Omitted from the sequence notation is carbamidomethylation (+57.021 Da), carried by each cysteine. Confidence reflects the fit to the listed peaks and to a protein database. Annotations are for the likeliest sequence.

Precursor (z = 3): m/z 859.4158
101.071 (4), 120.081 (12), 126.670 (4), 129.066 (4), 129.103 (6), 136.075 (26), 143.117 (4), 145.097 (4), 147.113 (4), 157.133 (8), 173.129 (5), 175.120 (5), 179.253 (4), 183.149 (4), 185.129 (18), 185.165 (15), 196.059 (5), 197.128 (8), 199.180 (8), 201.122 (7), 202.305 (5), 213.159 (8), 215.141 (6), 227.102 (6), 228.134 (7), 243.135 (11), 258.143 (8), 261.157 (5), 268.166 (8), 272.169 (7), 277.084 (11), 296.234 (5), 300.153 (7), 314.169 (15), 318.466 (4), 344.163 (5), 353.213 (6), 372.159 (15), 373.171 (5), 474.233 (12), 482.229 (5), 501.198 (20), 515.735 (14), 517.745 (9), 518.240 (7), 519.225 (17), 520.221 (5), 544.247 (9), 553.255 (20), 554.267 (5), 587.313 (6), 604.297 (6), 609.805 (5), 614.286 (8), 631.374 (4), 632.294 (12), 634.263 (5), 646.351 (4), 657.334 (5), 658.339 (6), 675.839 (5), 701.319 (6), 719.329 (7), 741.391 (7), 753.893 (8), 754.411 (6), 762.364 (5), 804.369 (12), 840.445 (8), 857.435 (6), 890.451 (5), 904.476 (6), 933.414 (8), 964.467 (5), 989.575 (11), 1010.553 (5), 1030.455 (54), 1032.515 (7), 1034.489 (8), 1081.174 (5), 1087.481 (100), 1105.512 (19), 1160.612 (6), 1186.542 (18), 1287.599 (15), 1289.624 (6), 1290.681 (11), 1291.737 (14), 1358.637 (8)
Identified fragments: 175.120 is y1 | 272.169 is y2 | 519.225 is y4 | 634.263 is y5 | 804.369 is y7 | 933.414 is y8 | 1030.455 is y9 | 515.735 is y9 2+ | 1087.481 is y10 | 544.247 is y10 2+ | 1186.542 is y11 | 1287.599 is y12 | 1358.637 is y13 | 277.084 is b2 | 632.294 is b5 | 719.329 is b6 | 1034.489 is b9 | 1105.512 is b10 | 1289.624 is b12 | 964.467 is y19-NH3 2+ | 372.159 is b3-H2O | 501.198 is b4-H2O | 614.286 is b5-H2O | 701.319 is b6-H2O | 604.297 is a5 | 157.133 is int(AL-CO) | 173.129 is int(IS-CO) | 185.129 is int(AL) | 201.122 is int(IS) | 215.141 is int(IE-CO) | 227.102 is int(PE) | 243.135 is int(IE) | 258.143 is int(TVG) | 300.153 is int(EGL) | 120.081 is imm. F
Best candidate: EM[Oxidation]IEISPFAALATVGPEGLDCSPR
Posterior probability: 99%
PTMs: oxidation on M2 | Molecular formula: C111H178N28O38S2 | Theoretical neutral mass: 2575.2298 Da | Error: -1.7 ppm | Explained intensity: 56% | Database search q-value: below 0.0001 | Observed mass: 2575.226 Da | Order not shown by the fragments: E1-M2, I3-I5, P7-A9, G18-L19, C21-S22

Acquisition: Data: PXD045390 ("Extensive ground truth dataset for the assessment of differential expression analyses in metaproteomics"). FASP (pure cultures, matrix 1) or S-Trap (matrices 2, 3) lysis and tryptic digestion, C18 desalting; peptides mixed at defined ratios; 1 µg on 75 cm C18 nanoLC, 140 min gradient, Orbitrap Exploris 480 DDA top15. Protein digestion was performed with trypsin. Spectra from Orbitrap Exploris 480, fragmentation method HCD.